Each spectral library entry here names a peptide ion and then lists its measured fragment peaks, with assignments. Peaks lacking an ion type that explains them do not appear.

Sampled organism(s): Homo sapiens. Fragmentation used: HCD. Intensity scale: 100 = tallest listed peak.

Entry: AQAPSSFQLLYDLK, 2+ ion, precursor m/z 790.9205
147.113/12(y1) 183.076/26(b2-NH3) 185.092/8(int(PS)) 200.103/100(b2)
254.113/10(b3-NH3) 260.197/19(y2) 271.140/37(b3) 375.224/9(y3)
538.288/13(y4) 547.253/7(int(PSSFQ)) 651.370/18(y5) 655.853/50(y11++)
656.356/54(y11++ 13C) 660.334/12(int(PSSFQL)) 691.374/17(y12++) 691.875/18(y12++ 13C)
764.459/12(y6) 892.514/15(y7) 1039.583/19(y8) 1126.609/19(y9)
1213.647/28(y10) 1310.699/96(y11) 1381.739/40(y12)
ID confidence: 99%

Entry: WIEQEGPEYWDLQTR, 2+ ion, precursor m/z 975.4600
136.076/47(immonium Y) 159.092/39(immonium W) 175.119/36(y1) 272.176/79(a2)
300.170/27(b2) 404.224/10(y3) 517.310/53(y4) 632.338/32(y5)
818.418/39(y6) 981.480/36(y7) 1207.570/56(y9) 1264.591/100(y10)
1393.642/27(y11) 1394.645/27(y11 13C) 1521.717/18(y12) 1650.738/24(y13)
ID confidence: 99%